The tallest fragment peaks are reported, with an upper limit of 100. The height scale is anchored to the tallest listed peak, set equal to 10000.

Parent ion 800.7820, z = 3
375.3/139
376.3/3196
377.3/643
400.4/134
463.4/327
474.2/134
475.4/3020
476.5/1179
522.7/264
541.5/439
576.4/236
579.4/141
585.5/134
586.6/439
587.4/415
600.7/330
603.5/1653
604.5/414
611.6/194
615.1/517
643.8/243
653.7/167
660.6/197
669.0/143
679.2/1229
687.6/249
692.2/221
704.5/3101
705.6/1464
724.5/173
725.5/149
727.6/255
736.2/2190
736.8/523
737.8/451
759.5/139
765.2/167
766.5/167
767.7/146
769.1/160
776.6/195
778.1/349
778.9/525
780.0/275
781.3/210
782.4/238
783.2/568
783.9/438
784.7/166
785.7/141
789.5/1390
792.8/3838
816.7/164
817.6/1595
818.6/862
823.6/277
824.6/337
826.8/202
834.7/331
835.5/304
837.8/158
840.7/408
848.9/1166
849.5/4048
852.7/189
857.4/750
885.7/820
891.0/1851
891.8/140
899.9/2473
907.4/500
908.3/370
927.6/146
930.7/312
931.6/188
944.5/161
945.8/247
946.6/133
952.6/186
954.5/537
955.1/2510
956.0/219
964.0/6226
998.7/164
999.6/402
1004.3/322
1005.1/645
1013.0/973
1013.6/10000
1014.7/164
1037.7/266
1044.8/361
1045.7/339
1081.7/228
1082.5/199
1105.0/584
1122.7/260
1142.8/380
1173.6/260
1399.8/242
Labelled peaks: 376.3: y1 +K(tmt), 475.4: y2 +V, 603.5: y3 +Q, 704.5: y4 +T, 817.6: y5 +L, 930.7: y6 +L, 1044.8: y7 +N, 789.5: y11++, 823.6: b6, 1081.7: b8 +EE, 541.5: b8++, 615.1: b9++ +F, 679.2: b10++ +Q, 736.2: b11++ +N, 792.8: b12++ +L, 848.9: b13++ +L, 899.9: b14++ +T, 964.0: b15++ +Q, 1013.0: b16++ +V, 891.0: b14-H2O++ or b14-NH3++, 377.3: y1 isotope, 476.5: y2 isotope, 604.5: y3 isotope, 705.6: y4 isotope, 818.6: y5 isotope, 931.6: y6 isotope
Proposed peptides:
1. (tmt)-AHSQAVEEFQNLLTQVK(tmt)	near certain
Calculated monoisotopic mass: 2399.3215 Da | Matched intensity: 53% | Bonds covered: 10 of 16 | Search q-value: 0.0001 | From protein: Inositol 1,4,5-trisphosphate receptor-interacting protein-like 1 (ITPRIPL1, Q6GPH6) | Protein positions: 528-544

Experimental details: The analysed material came from Homo sapiens. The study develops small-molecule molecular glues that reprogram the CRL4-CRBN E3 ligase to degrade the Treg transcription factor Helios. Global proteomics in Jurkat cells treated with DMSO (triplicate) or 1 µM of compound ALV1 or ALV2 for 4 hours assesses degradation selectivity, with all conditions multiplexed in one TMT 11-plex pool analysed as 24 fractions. Sample conditions: run type: fraction series; strain: Jurkat; material: cells; health: T-cell acute lymphoblastic leukemia cell line; time: 4 hours; tmt channels: vehicle (DMSO) x3, ALV1 1 µM, ALV2 1 µM; fraction: 14. Proteins were digested with trypsin. MS2 spectra: CID, acquired on Orbitrap Fusion Lumos. Fragments were measured at unit resolution, so match them within 0.5 m/z.